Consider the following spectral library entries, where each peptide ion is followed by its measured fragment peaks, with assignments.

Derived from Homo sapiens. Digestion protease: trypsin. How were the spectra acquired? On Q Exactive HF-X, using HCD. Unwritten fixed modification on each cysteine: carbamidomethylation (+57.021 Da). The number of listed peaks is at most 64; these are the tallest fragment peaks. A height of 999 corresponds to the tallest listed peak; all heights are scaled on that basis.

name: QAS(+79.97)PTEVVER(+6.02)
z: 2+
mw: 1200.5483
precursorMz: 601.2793
peak_list:
  - mz: 200.10
    intensity: 123
    ion: "b2"
  - mz: 215.14
    intensity: 70
  - mz: 224.10
    intensity: 58
  - mz: 226.12
    intensity: 61
  - mz: 226.16
    intensity: 81
  - mz: 227.07
    intensity: 51
  - mz: 227.10
    intensity: 97
  - mz: 242.08
    intensity: 58
  - mz: 244.17
    intensity: 90
  - mz: 245.08
    intensity: 88
  - mz: 251.11
    intensity: 133
  - mz: 252.10
    intensity: 138
  - mz: 269.12
    intensity: 117
    ion: "b3-H3PO4"
  - mz: 298.18
    intensity: 45
  - mz: 310.18
    intensity: 248
    ion: "y2"
  - mz: 321.16
    intensity: 322
  - mz: 349.09
    intensity: 162
    ion: "b3-H2O"
  - mz: 349.15
    intensity: 94
  - mz: 367.10
    intensity: 124
    ion: "b3"
  - mz: 403.25
    intensity: 86
  - mz: 409.25
    intensity: 454
    ion: "y3"
  - mz: 418.23
    intensity: 154
    ion: "y7(2+)"
  - mz: 422.21
    intensity: 85
  - mz: 432.19
    intensity: 195
  - mz: 443.74
    intensity: 84
  - mz: 444.77
    intensity: 162
  - mz: 450.20
    intensity: 117
  - mz: 452.75
    intensity: 484
    ion: "y8-H3PO4(2+)"
  - mz: 488.27
    intensity: 53
    ion: "y9-H3PO4(2+)"
  - mz: 508.32
    intensity: 515
    ion: "y4"
  - mz: 516.73
    intensity: 184
  - mz: 518.74
    intensity: 55
  - mz: 525.77
    intensity: 51
  - mz: 530.17
    intensity: 84
  - mz: 534.29
    intensity: 59
  - mz: 534.77
    intensity: 367
  - mz: 542.79
    intensity: 47
  - mz: 543.29
    intensity: 826
  - mz: 552.29
    intensity: 169
    ion: "p-H3PO4(2+)"
  - mz: 561.23
    intensity: 91
  - mz: 566.26
    intensity: 76
  - mz: 579.24
    intensity: 125
  - mz: 592.28
    intensity: 348
    ion: "p-H2O(2+)"
  - mz: 619.35
    intensity: 59
    ion: "y5-H2O"
  - mz: 637.36
    intensity: 490
    ion: "y5"
  - mz: 662.33
    intensity: 47
  - mz: 678.32
    intensity: 54
  - mz: 679.30
    intensity: 61
  - mz: 695.48
    intensity: 45
  - mz: 708.44
    intensity: 132
  - mz: 720.39
    intensity: 95
    ion: "y6-H2O"
  - mz: 738.41
    intensity: 483
    ion: "y6"
  - mz: 748.39
    intensity: 66
  - mz: 791.38
    intensity: 50
  - mz: 797.34
    intensity: 168
  - mz: 805.49
    intensity: 225
  - mz: 817.45
    intensity: 55
    ion: "y7-H2O"
  - mz: 835.46
    intensity: 999
    ion: "y7"
  - mz: 886.47
    intensity: 52
  - mz: 904.49
    intensity: 346
    ion: "y8-H3PO4"
  - mz: 910.41
    intensity: 52
  - mz: 975.53
    intensity: 94
  - mz: 1002.46
    intensity: 48
    ion: "y8"
  - mz: 1032.45
    intensity: 193
Assignment confidence: very high, 99%